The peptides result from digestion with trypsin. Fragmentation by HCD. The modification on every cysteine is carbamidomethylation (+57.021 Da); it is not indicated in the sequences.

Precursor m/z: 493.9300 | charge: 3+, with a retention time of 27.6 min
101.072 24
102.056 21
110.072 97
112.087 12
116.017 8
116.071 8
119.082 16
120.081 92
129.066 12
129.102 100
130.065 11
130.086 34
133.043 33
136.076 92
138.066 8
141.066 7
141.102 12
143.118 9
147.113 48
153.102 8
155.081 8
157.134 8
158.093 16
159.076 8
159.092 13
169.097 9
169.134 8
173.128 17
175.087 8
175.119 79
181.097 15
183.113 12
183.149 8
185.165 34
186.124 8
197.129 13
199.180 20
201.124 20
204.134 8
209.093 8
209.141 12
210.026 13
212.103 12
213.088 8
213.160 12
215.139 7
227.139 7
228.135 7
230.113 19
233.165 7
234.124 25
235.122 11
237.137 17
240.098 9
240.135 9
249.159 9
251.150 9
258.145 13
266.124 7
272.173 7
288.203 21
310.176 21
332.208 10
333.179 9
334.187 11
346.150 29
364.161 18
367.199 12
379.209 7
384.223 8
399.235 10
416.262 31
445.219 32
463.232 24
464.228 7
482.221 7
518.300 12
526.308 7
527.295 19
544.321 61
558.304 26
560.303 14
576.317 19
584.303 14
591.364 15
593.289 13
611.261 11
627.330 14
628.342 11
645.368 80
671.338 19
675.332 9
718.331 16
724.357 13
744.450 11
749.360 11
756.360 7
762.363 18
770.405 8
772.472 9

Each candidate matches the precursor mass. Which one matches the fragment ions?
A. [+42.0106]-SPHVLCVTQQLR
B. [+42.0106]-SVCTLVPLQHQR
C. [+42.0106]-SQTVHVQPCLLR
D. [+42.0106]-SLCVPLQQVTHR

Candidate A.

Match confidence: 99%
Annotation:
m/z 175.12: y1
m/z 288.20: y2
m/z 416.26: y3
m/z 544.32: y4
m/z 645.37: y5
m/z 744.45: y6
m/z 364.16: b3
m/z 463.23: b4
m/z 576.32: b5
m/z 158.09: y1-NH3
m/z 399.24: y3-NH3
m/z 526.31: y4-H2O
m/z 527.30: y4-NH3
m/z 628.34: y5-NH3
m/z 209.09: b2-H2O
m/z 346.15: b3-H2O
m/z 445.22: b4-H2O
m/z 558.30: b5-H2O
m/z 718.33: b6-H2O
m/z 102.06: a1
m/z 334.19: int. PHV
m/z 101.07: imm. Q
m/z 110.07: imm. H
m/z 112.09: imm. R-NH3
m/z 133.04: imm. C(cam)